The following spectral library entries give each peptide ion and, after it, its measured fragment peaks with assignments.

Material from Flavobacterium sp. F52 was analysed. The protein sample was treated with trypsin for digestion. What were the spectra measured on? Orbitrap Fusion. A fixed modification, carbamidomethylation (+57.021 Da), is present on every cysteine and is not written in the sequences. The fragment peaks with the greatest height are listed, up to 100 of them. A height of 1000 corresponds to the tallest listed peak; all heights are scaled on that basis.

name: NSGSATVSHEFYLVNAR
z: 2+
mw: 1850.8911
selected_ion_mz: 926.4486
Product m/z           I  assignment
    328.123         269       b4-18
    330.172         174
    360.201         231          y3
    361.200         212
    386.242         123
    403.236         193
    404.177         184
    417.169         184          b5
    446.258         114
    459.272         209          y4
    469.179         114
    470.232          85
    487.259         114
    518.215         228          b6
    520.308         155
    527.320          85
    528.234          95
    532.207         114
    553.264         193 internal EFYL
    568.310          95
    572.349         174          y5
    574.796         180        y9^2
    581.349         161
    582.224          95
    582.268         155
    583.294         133
    599.276         601       b7-18
    615.826         111
    617.279         196          b7
    619.306         123
    625.204         165
    635.270         104
    642.326          92
    644.326          85
    657.408         161
    665.399          92
    667.843         171       y11^2
    675.376          89
    676.881         127
    688.292         158
    701.326         120
    704.325         193          b8
    715.807         139
    716.845         231
    718.375         228       y12^2
    718.868         320
    721.325         127
    725.372         104
    725.869         127
    726.357         108
    727.395         123
    733.363         111
    735.346         158
    735.415          89          y6
    753.879         161       y13^2
    754.378         174     y13^2+i
    765.880         158
    784.906         202
    797.401         260       y14^2
    797.890         247
    824.379          82
    825.920         870       y15^2
    826.410         221
    846.953         165
    858.704         149
    860.415         326    y16-18^2
    862.465          82
    864.904         155
    869.428         117       y16^2
    874.430          89
    882.486         529          y7
    882.752         146
    888.431          85
    894.504         187
    904.431         142
    909.918         142
    916.997         136
    917.443        1000   prec-18^2
    918.990          82
    928.064         161
    928.180         130
    928.520         709
    928.900         101
    929.939          82
    932.322         136
    940.537          89
    954.520          92
    970.416         142         b10
    972.419          85
    981.407         120
    993.510          89       y8-18
   1011.519         256          y8
   1024.331         180
   1100.464          85      b11-17
   1148.584         196          y9
   1236.617         184
   1334.694         127         y11
   1435.709         117         y12
   1436.796         168
   1492.705          98         b14
Confidence: confident

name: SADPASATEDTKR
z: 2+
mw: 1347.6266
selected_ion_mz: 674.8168
Product m/z           I  assignment
    230.116          17
    244.171          19
    274.099          12          b3
    282.136          13
    297.154          10
    312.121          11
    313.136          11
    327.164          18 internal PASA
    354.146          11
    371.154          49          b4
    404.265          13          y3
    405.262          17
    406.139          12
    411.215          28
    424.186          30       b5-18
    442.192          81          b5
    454.226          21        y8^2
    465.207          12
    489.741          22        y9^2
    516.761          11
    517.256          26
    523.300          13
    525.225          14
    529.223          38          b6
    529.264          38    y10-18^2
    531.229          20
    538.269        1000       y10^2
    543.238          16
    582.252          23       b7-18
    583.240          18
    585.280          13
    586.780          25    y11-18^2
    587.276          32    y11-17^2
    591.785          17
    595.782         371       y11^2
    597.296          17
    600.270          31          b7
    631.303          71       y12^2
    636.797          18
    648.322          57          y5
    665.807         119   prec-18^2
    667.333          22
    701.307          29          b8
    749.375         197          y6
    752.410          17
    787.316          17
    802.409          16       y7-18
    820.416         112          y7
    902.430          13
    907.440         370          y8
    909.509          11
    963.482          16
    978.485          79          y9
    980.492          13
    981.480          13
   1075.533         171         y10
   1190.544          21         y11
Confidence: confident